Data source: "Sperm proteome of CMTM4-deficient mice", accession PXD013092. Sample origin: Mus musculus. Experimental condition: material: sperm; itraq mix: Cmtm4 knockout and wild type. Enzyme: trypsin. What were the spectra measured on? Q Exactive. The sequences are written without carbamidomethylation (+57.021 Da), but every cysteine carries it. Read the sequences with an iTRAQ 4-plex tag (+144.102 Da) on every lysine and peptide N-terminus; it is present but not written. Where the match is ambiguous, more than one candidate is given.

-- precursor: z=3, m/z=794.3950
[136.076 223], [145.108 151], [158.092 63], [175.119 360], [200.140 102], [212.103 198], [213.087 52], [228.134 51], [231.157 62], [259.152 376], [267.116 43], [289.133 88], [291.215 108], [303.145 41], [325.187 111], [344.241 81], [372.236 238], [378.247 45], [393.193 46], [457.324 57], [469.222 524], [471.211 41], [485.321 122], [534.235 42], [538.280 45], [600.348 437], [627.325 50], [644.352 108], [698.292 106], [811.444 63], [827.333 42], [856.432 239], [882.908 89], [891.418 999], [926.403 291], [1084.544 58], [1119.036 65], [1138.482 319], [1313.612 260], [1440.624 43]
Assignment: NLLDPNLYRPDVENDYMR
ID confidence: 99%
Close rivals: nothing close
Mods: only the fixed ones
Chemical formula: C101[13C]3H161N28[15N]O33S
Theoretical neutral mass: 2380.1603 Da
Share of listed intensity explained: 83%
Bond coverage: 11 of 17
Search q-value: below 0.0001
Protein: Testis-expressed protein 44 (Tex44, Q9DA60)
Species: Mus musculus
Neutral mass: 2380.163 Da
Identified fragments: 891.418 -> y14²⁺ | 469.222 -> y3 | 600.348 -> b4 | 259.152 -> b1 | 175.119 -> y1 | 1138.482 -> y9 | 926.403 -> y7 | 372.236 -> b2 | 136.076 -> immonium Y | 212.103 -> PN internal | 145.108 -> cleaved tag | 485.321 -> b3 | 325.187 -> PNL internal | 644.352 -> PNLYR internal | 698.292 -> y5 | 200.140 -> NL-CO internal | 882.908 -> y14-NH3²⁺ | 289.133 -> y2-NH3 | 344.241 -> a2 | 811.444 -> b6 | 158.092 -> y1-NH3 | 231.157 -> a1 | 457.324 -> a3 | 213.087 -> DP internal | 228.134 -> NL internal | 1440.624 -> y11-NH3 | 827.333 -> y6